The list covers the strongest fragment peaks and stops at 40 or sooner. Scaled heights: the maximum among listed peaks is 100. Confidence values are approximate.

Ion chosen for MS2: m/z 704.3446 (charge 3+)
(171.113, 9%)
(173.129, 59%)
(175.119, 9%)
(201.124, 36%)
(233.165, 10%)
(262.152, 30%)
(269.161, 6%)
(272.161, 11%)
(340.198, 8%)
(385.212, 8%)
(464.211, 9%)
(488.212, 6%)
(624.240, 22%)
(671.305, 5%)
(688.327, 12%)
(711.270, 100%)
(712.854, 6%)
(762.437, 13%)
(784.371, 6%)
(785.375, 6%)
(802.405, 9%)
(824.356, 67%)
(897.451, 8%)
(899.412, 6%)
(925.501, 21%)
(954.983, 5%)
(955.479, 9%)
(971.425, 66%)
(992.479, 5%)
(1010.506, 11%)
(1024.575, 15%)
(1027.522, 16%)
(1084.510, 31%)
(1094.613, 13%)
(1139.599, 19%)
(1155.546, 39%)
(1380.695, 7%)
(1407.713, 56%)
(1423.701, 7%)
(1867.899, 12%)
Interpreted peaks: 173.13 is a2, 175.12 is y1, 201.12 is b2, 262.15 is y2, 269.16 is internal-PK[Carbamyl], 272.16 is b3, 340.20 is internal-PK[Carbamyl]A, 464.21 is y4, 624.24 is y5, 671.31 is b7-NH3, 688.33 is b7, 711.27 is y6, 785.38 is b8, 824.36 is y7, 971.43 is y8, 1027.52 is b10, 1084.51 is y9, 1155.55 is y10, 1423.70 is y12
Best match: SLASSQNPK[Carbamyl]ALFISC[Carbamidomethyl]SDSR, probability 90%
Modified residues: carbamylation on K9 and carbamidomethylation on C15
Formula: C87H143N27O32S
Precursor mass error: +0.3 ppm
Explained intensity: 68%
Bond coverage: 13 of 18
Order not fixed by the main ion series: S1-L2, S4-N7, S16-D17

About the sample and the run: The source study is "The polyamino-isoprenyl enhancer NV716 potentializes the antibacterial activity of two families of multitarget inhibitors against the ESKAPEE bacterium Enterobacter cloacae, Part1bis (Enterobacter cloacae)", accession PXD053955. This one is from Enterobacter cloacae. Sample conditions: strain: ATCC 23355; material: cell lysate; extract: streptavidin enrichment of click-labelled proteins. Proteins were digested with trypsin. Data were collected on Q Exactive Plus. Charge deconvolution was applied to those fragments whose charge was readable.